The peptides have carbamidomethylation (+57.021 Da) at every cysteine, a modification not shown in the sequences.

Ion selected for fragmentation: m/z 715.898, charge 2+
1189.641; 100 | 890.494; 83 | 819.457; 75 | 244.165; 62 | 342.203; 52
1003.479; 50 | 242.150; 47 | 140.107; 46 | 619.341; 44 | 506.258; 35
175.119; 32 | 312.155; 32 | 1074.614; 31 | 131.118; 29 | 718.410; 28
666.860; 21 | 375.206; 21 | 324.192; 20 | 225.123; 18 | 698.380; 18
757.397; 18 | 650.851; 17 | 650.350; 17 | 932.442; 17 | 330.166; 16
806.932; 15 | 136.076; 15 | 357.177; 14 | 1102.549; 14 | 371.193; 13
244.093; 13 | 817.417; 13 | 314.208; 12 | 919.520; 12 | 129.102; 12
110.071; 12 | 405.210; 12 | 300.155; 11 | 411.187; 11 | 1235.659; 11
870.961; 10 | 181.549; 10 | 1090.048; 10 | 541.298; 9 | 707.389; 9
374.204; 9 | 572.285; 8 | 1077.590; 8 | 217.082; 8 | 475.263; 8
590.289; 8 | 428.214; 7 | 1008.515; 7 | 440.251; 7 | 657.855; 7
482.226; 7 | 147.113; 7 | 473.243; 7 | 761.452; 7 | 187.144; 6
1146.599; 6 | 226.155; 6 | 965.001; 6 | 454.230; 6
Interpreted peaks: y1 +R 175.12 | y3 +TE 405.21 | y4 +T 506.26 | y5 +L 619.34 | y6 +V 718.41 | y7 +T 819.46 | y8 +A 890.49 | y9 +K[Propionyl] 1074.61 | y10 +D 1189.64 | b2 +LQ 242.15 | b3 +D 357.18 | b4 +K[Propionyl] 541.30 | y11-H2O++ 650.35 | b2-NH3 225.12 | precursor-NH3++ 707.39 | internal QD 244.09 | internal DK[Propionyl] 300.16 | internal TVL 314.21 | internal DK[Propionyl]A 371.19 | internal QDK[Propionyl] 428.21 | y11-H2O++ iso1 650.85
Putative peptide: LQDK[Propionyl]ATVLTTER, probability 90%
Mods: propionylation on K4
Formula: C61H107N17O22
Monoisotopic mass: 1429.7777 Da
Bond coverage: 9 of 11
Organism: Homo sapiens
Neutral mass: 1429.781 Da

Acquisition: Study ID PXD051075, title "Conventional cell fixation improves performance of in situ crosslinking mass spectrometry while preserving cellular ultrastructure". Species listed for the study: Escherichia coli and Homo sapiens. Recorded for this sample: strain: A549; material: cells; treatment: 4% formaldehyde fixation; dose: 1 mM labeling reagent; time: 30 min labeling; medium: Ham's F-12K with 10% FBS. Digestion: trypsin. The peptide ions were fragmented by HCD; the mass spectrometer was Orbitrap Eclipse.